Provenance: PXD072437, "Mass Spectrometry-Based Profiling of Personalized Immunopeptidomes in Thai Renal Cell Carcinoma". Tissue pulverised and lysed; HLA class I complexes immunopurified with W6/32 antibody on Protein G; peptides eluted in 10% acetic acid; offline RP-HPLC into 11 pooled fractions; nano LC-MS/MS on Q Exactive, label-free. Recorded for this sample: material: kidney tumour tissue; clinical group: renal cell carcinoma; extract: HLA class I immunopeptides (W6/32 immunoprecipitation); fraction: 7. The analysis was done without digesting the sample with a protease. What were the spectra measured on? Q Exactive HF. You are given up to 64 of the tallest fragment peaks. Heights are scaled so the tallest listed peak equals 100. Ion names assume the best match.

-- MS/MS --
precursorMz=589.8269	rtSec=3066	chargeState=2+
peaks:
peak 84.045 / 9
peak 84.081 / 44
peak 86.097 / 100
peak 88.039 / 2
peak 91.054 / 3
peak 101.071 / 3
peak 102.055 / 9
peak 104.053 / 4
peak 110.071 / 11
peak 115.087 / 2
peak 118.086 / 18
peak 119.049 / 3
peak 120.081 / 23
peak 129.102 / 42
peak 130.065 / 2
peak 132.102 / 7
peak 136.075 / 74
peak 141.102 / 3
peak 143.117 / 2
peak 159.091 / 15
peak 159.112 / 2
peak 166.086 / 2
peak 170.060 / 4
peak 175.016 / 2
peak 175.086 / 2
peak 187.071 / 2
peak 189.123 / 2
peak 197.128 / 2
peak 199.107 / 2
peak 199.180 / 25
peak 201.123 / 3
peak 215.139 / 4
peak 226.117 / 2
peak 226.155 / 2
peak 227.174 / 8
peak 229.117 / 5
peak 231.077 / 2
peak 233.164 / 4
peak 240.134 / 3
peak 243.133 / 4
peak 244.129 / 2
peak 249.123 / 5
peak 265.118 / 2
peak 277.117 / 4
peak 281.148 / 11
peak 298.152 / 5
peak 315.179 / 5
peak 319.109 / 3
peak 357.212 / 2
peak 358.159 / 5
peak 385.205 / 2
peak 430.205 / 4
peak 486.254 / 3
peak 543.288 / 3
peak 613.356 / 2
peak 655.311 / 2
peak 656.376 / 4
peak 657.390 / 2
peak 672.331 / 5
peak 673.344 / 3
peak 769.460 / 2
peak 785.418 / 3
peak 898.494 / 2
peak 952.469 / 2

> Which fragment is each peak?
y(1) 118.09, y(2) 281.15, y(7) 952.47, b(2) 227.17, b(5) 656.38, b(6) 769.46, b(7) 898.49, a(2) 199.18, DI-CO internal 201.12, IE-CO internal 215.14, DI internal 229.12, IE internal 243.13, KD internal 244.13, WK internal 315.18, KDI internal 357.21, DIE internal 358.16, WKD internal 430.21, KDIE internal 486.25, LWKD internal 543.29, immonium E-H2O 84.05, immonium K-NH3 84.08, immonium L/I 86.10, immonium D 88.04, immonium E 102.06, immonium Y 136.08, immonium W 159.09

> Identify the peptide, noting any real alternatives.
ILWKDIEYV 90%

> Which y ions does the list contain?
y1, y2 and y7.

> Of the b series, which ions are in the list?
b2, b5, b6 and b7.